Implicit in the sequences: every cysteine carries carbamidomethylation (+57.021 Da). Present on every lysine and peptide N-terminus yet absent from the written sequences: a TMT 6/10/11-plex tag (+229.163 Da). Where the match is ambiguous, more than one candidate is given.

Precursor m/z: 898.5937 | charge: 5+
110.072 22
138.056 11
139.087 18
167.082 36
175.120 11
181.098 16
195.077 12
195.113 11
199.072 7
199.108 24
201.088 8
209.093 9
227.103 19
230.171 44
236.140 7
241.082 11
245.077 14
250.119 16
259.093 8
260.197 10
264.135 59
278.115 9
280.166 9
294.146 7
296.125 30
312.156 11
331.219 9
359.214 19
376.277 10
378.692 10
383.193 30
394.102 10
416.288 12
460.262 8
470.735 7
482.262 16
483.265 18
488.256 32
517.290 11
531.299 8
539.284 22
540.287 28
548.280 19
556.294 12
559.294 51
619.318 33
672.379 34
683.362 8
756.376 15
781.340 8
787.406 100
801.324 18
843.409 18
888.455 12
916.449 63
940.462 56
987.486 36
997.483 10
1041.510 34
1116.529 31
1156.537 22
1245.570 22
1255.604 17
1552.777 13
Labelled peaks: 175.120: y1+ | 548.280: y5+ | 619.318: y6+ | 756.376: y7+ | 378.692: y7++ | 843.409: y8+ | 940.462: y9+ | 470.735: y9++ | 1041.510: y10+ | 1156.537: y11+ | 1255.604: y12+ | 1552.777: y15+ | 359.214: b1+ | 488.256: b2+ | 559.294: b3+ | 672.379: b4+ | 787.406: b5+ | 916.449: b6+ | 987.486: b7+ | 1116.529: b8+ | 1245.570: b9+ | 331.219: a1+ | 460.262: a2+ | 531.299: a3+ | 888.455: a6+ | 181.098: internal-PT-H2O | 195.113: internal-PP | 199.108: internal-PT | 201.088: internal-EA | 209.093: internal-EP-H2O | 227.103: internal-EP | 241.082: internal-EE-H2O | 245.077: internal-DE | 259.093: internal-EE | 394.102: internal-PES[+79.9663] | 110.072: H immonium | 230.171: intact tag
Interpretation: EEALDEAEEPES[+79.9663]PPPPPRS[+79.9663]PS[+79.9663]PEPTVVDTPSHASQSAR, probable, 95%
Formula: C178[13C]4H286N48[15N]O77P3 | Precursor mass error: +0.7 ppm | Share of listed intensity explained: 66% | Taxon: Mus musculus | Observed mass: 4487.932 Da | Order not fixed by the main ion series: P10-E23, P24-V26, S34-A37

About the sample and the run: Species of origin: Mus musculus. Sample conditions: strain: C57BL/6J; material: pancreatic islets.